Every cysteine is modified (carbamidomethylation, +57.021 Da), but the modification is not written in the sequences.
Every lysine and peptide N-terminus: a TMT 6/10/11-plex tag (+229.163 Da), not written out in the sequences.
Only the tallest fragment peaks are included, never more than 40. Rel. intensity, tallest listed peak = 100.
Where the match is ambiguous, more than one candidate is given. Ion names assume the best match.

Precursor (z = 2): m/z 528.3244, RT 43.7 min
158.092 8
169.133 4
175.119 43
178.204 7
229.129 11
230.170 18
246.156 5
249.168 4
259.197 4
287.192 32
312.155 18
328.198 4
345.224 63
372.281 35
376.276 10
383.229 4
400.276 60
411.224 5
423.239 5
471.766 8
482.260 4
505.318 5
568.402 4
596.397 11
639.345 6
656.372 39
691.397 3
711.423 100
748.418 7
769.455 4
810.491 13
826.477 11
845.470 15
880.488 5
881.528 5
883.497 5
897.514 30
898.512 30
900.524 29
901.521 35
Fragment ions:
711.423  b5
345.224  y3
400.276  b2
175.119  y1
656.372  y6
372.281  a2
287.192  b1
230.170  whole tag
312.155  int. PVD
810.491  b6
596.397  b4
229.129  y2-NH3
158.092  y1-NH3
639.345  y6-NH3
881.528  b7
411.224  int. PVDV
246.156  y2
482.260  int. PVDVA
259.197  a1
769.455  y7
568.402  a4
328.198  y3-NH3
Proposed sequence: GIPVDVAR
Confidence in the match: firm, 99%
Chemical formula: C44[13C]4H83N12[15N]O13 | Bond coverage: 6 of 7 | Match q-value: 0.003 | Source protein: Selenocysteine lyase (Scly, Q9JLI6) | Taxon: Mus musculus | Precursor neutral mass: 1054.634 Da | Peptide ends: one end was not made by the enzyme

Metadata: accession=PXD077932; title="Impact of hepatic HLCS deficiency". Organism: Mus musculus. Experimental condition: run type: fraction series; material: liver; genotype: Hlcs floxed; time: 24 h fasted; tmt mix: eGFP-injected control and iCre-injected Hlcs liver knockout; fraction: 14. The digestion used trypsin. Peptides were fragmented with HCD and the spectra were recorded on Orbitrap Fusion Lumos.